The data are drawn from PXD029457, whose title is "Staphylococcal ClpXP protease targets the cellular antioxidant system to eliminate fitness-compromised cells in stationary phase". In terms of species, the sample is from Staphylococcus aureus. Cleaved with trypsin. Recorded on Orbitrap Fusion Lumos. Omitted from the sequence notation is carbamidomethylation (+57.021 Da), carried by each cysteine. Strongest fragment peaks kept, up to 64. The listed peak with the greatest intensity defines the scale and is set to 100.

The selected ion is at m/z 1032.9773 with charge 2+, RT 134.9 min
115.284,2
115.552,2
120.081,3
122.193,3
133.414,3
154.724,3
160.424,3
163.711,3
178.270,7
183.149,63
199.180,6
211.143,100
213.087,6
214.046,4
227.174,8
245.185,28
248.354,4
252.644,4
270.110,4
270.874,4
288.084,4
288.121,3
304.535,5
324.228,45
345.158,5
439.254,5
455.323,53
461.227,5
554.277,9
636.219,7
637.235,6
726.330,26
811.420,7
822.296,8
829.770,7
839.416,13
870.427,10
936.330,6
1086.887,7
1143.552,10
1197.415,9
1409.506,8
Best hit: WTGMCGEMAGDETAIPLLL (prob. 85%) / something unlisted (prob. 15%)
Modifications: only the fixed ones; Formula: C89H141N21O29S3; Monoisotopic mass: 2063.9366 Da; Explained intensity: 21%; Bonds covered: 5 of 18; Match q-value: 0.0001; Measured neutral mass: 2063.940 Da
Annotation:
245.185,y2
455.323,y4
345.158,b3
636.219,b5
822.296,b7
227.174,y2-H2O